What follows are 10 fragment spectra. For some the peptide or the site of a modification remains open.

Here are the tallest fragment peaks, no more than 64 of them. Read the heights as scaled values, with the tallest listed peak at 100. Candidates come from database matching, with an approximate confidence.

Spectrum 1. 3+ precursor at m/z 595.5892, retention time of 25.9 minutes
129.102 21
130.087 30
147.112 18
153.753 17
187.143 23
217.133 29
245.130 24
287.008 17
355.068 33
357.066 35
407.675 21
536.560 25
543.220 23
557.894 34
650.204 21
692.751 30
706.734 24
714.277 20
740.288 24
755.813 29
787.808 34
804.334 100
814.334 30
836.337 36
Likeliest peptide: IPFYM(+15.99)STDC(+57.02)ENLLK with a calcium ion in place of two protons (+37.947 Da) (unlocalised)
Est. probability: 40%
Neutral mass: 1783.746 Da
Explained peaks: y13-CH4SO(2+) (804.334), y13(2+) (836.337), y13(3+) (557.894), y12(2+) (787.808), y1-NH3 (130.087), y6 (814.334), y12-CH4SO(2+) (755.813), y3(2+) (187.143), y6(2+) (407.675), y1-H2O (129.102), y11(2+) (714.277), y1 (147.112)

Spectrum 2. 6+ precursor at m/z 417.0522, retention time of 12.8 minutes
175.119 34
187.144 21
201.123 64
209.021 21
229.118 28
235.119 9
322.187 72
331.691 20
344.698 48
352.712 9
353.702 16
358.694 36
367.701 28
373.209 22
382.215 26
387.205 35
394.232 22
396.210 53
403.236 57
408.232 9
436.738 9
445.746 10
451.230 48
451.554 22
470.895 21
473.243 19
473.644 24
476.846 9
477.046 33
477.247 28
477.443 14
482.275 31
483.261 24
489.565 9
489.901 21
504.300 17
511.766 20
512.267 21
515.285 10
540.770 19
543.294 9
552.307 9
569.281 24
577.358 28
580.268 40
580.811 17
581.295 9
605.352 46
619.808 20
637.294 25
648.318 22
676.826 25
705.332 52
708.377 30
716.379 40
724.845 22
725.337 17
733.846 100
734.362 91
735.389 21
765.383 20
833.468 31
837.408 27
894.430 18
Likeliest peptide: no reliable match
Neutral mass: 2496.270 Da

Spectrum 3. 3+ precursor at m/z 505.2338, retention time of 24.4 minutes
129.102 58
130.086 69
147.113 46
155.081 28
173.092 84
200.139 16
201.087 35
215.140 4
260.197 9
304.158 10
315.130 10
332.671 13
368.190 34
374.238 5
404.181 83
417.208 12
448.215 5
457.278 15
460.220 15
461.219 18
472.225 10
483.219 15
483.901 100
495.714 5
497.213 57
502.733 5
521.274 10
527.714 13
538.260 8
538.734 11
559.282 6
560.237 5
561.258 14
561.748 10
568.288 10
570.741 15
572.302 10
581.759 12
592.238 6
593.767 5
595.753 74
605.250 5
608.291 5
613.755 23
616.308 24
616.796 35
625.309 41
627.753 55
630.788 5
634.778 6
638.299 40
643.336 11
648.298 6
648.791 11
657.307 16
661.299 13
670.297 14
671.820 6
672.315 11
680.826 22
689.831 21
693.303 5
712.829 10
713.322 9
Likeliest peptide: AENLLLDADM(+15.99)NIK + a calcium ion in place of two protons (+37.947 Da) (site open)
Est. probability: 90%
Neutral mass: 1512.680 Da
Explained peaks: parent-CH4SO(3+) (483.901), a2 (173.092), y1-NH3 (130.086), y1-H2O (129.102), y1 (147.113), y11-CH4SO(2+) (625.309), b2 (201.087), y11(2+) (657.307), y4-CH4SO (457.278), y11-NH3(2+) (648.791), y6-CH4SO (643.336), b3 (315.130), y12-H2O(2+) (712.829), y5-CH4SO (572.302), y4 (521.274), y2 (260.197), y12-NH3(2+) (713.322), y11-H2O(2+) (648.298), y3 (374.238)

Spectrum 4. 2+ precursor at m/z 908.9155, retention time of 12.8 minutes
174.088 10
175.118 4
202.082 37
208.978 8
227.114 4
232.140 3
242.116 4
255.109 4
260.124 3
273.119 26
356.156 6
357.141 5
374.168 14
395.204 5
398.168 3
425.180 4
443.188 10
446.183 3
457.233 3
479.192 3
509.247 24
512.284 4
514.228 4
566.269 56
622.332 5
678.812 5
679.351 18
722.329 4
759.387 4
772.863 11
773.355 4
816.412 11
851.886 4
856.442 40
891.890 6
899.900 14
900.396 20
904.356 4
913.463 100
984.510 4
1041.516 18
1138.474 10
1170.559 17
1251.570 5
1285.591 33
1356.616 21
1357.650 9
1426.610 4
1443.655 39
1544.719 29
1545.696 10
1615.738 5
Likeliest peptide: no peptide assigned
Neutral mass: 1815.816 Da

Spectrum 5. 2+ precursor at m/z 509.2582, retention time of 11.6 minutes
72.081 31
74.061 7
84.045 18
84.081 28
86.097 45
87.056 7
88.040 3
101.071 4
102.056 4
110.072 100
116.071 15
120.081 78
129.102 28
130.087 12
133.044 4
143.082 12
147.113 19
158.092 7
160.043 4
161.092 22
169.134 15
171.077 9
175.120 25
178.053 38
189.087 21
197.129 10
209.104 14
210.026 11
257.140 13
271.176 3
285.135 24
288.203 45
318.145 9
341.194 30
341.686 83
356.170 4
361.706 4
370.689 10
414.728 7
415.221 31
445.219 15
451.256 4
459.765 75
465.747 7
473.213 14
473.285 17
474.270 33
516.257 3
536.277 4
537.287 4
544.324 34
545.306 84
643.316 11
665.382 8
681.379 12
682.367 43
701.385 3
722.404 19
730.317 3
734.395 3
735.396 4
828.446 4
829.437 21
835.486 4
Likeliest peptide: STFHAGQ(+0.98)LR
Est. probability: 98%
Modifications: deamidation on Q7
Molecular formula: C44H68N14O14
Explained intensity: 59%
Neutral mass: 1016.502 Da
Order not fixed by the main ion series: G6-Q7
Explained peaks: imm H (110.072), y5 (545.306), y6(2+) (341.686), imm F (120.081), y2 (288.203), imm L/I (86.097), y6 (682.367), y4 (474.270), y7(2+) (415.221), y1 (175.120), int. FH (285.135), a2 (161.092), y7 (829.437), b2 (189.087), a4 (445.219), int. HA (209.104), b4 (473.213), int. FH-CO (257.140), b3-H2O (318.145), b2-H2O (171.077), y1-NH3 (158.092), y8(2+) (465.747), imm T (74.061), int. FHA (356.170), y2-NH3 (271.176), b7 (730.317)

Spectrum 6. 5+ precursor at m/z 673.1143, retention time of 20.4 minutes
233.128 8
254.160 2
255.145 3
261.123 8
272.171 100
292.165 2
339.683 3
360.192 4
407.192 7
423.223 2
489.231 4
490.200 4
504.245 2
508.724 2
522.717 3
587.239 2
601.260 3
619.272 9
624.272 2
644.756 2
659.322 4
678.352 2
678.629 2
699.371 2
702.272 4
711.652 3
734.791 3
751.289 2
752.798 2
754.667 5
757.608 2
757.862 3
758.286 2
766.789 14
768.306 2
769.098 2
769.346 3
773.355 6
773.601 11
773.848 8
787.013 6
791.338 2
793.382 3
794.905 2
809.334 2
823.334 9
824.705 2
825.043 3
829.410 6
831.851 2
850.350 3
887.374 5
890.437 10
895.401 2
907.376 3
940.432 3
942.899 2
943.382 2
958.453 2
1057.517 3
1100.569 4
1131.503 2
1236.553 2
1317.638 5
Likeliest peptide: DRW(+31.99)M(+15.99)NVGHEDDELKPYVEPLPDYKDPR
Est. probability: 85%
Modifications: dioxidation on W3 and oxidation on M4
Molecular formula: C147H217N39O50S
Explained intensity: 76%
Neutral mass: 3360.535 Da
Order not fixed by the main ion series: D1-W3, M4-N5, Y23-D25, P26-R27
Explained peaks: y2 (272.171), b12(2+) (766.789), y7 (890.437), int. PDYKD (619.272), b13(2+) (823.334), int. PY (261.123), int. PY-CO (233.128), int. DYK (407.192), b19(3+) (787.013), b18(3+) (754.667), b14(2+) (887.374), b11(2+) (702.272), int. PYVE (489.231), b3 (490.200), int. PYV (360.192), y9 (1100.569), b20(3+)+i (825.043), y5(2+) (339.683), b7 (907.376), b8(2+) (522.717), b17(3+) (711.652), y2-NH3 (255.145), b6 (850.350), y6 (793.382), b18(2+) (1131.503), b15(3+) (624.272), b9(2+) (587.239), int. PLPD (423.223), y2-H2O (254.160), y13(2+) (794.905), b16(3+) (678.629), y5 (678.352), int. YK (292.165), b20(3+) (824.705), b5 (751.289), b10(2+) (644.756), b20(2+) (1236.553), b22(3+) (895.401), b12-NH3(2+) (758.286), int. PYVEPL (699.371), int. PDYK (504.245)

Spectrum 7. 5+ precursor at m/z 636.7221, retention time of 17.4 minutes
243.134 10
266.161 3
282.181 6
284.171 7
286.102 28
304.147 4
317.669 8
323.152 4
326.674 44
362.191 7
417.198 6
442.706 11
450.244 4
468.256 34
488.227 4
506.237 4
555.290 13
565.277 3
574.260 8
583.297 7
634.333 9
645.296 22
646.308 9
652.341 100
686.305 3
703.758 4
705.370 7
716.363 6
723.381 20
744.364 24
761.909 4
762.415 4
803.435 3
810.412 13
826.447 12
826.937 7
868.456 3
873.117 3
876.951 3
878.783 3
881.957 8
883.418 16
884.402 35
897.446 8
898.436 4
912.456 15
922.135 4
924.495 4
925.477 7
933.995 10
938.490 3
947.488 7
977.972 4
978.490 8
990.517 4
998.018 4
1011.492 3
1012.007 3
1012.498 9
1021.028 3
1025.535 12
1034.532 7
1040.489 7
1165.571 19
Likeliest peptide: SSELEGDTITLK(+57.02)PRPSADLTNSSAPSPSHK
Est. probability: 10%
Next best: SSELE(+57.02)GDTITLKPRPSADLTNSSAPSPSHK - 10%; SSELEGD(+57.02)TITLKPRPSADLTNSSAPSPSHK - 10%; SSELEGDTITLKPRPSAD(+57.02)LTNSSAPSPSHK - 5%
Neutral mass: 3178.574 Da
Explained peaks (top candidate): y6 (652.341), y6(2+) (326.674), y4 (468.256), b3-H2O (286.102), y7 (723.381), y8 (810.412), y5 (555.290), b19-H2O(2+) (1025.535), int. EL (243.134), y6-H2O (634.333), y9 (897.446), y6-H2O(2+) (317.669), y7-H2O (705.370), y7(2+) (362.191), y2 (284.171), b19(2+) (1034.532), b4 (417.198), y4-H2O (450.244), int. PSPSH (506.237), y10 (1011.492), y2-H2O (266.161), y25(3+) (878.783)

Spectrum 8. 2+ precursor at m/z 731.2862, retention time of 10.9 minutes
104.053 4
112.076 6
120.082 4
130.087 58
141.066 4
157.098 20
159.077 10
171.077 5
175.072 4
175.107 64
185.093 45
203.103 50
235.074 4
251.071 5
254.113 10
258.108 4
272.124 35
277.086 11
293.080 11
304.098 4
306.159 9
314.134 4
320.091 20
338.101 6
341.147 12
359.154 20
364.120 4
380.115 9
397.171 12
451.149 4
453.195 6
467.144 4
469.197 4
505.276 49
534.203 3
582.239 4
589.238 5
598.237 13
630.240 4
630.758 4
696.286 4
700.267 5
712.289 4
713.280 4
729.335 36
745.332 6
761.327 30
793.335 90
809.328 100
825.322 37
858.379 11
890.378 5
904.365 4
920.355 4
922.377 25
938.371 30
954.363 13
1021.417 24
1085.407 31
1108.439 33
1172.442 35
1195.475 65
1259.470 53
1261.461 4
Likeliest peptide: TTSSM(+15.99)EPNEM(+31.99)MR
Est. probability: 80%
Next best: TTSSM(+15.99)EPNEMM(+31.99)R - 5%
Neutral mass: 1460.558 Da
Explained peaks (top candidate): y6 (809.328), y10-CH4SO (1195.475), a2 (175.107), y10 (1259.470), b2 (203.103), b2-H2O (185.093), y9 (1172.442), b3-H2O (272.124), y9-CH4SO (1108.439), y8 (1085.407), y7 (938.371), b4-H2O (359.154), y4 (598.237), int. EPN (341.147), int. EM(+31.99) (293.080), int. M(+15.99)E (277.086), y2 (306.159), int. SM(+15.99) (235.074), int. SS (175.072), imm M (104.053), y7-H2O (920.355), int. SSM(+15.99)E (451.149), y10(2+) (630.240), int. SM(+15.99)E (364.120), y8-H2O(2+) (534.203)

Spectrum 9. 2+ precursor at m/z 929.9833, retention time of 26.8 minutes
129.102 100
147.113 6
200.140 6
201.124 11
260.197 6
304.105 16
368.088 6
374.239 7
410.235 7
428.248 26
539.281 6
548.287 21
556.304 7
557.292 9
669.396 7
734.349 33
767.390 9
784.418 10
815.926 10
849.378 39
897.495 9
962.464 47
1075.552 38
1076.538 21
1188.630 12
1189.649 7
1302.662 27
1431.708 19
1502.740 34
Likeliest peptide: DLKAENLLLDGD(+57.02)MNIK
Est. probability: 70%
Neutral mass: 1857.952 Da
Explained peaks: y1-H2O (129.102), y8 (962.464), y7 (849.378), y9 (1075.552), y13 (1502.740), y6 (734.349), y11 (1302.662), b4 (428.248), y12 (1431.708), y10 (1188.630), a2 (201.124), y14(2+) (815.926), b7 (784.418), b8 (897.495), b5 (557.292), b7-NH3 (767.390), y3 (374.239), b4-H2O (410.235), y1 (147.113), b5-H2O (539.281), int. KA (200.140), y2 (260.197)

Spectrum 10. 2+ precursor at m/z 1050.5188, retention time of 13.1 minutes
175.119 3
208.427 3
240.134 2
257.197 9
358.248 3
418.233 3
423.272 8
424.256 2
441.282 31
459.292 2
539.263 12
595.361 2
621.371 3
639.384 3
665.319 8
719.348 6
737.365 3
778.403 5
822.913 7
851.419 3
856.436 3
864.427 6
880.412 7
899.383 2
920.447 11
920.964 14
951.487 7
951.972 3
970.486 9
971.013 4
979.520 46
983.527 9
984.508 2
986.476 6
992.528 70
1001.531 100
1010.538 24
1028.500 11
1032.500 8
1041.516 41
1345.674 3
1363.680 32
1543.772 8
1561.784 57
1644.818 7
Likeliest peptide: KKTT(+79.97)PTPSTNSVLSTSTNR
Est. probability: 80%
Next best: KKTTPT(+79.97)PSTNSVLSTSTNR - 10%
Neutral mass: 2099.023 Da
Explained peaks (top candidate): parent-H3PO4(2+) (1001.531), y15 (1561.784), parent-H2O(2+) (1041.516), y13 (1363.680), b4-H3PO4 (441.282), b4 (539.263), b2 (257.197), y6 (665.319), y15-H2O (1543.772), y16-H3PO4(2+) (822.913), y16-H3PO4 (1644.818), y18(2+) (986.476), b6-H2O (719.348), y7 (778.403), b6-H3PO4 (639.384), y13-H2O (1345.674), b3 (358.248), b6 (737.365), y1 (175.119)

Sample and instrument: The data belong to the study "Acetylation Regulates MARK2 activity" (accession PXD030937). Species: Homo sapiens. Sample conditions: strain: 293A; material: immunopurified MARK2 gel band from transfected cells; genotype: MARK2-K82R (kinase inactive) overexpression. The protease used was trypsin. Spectra were acquired by HCD fragmentation; the instrument was Q Exactive HF.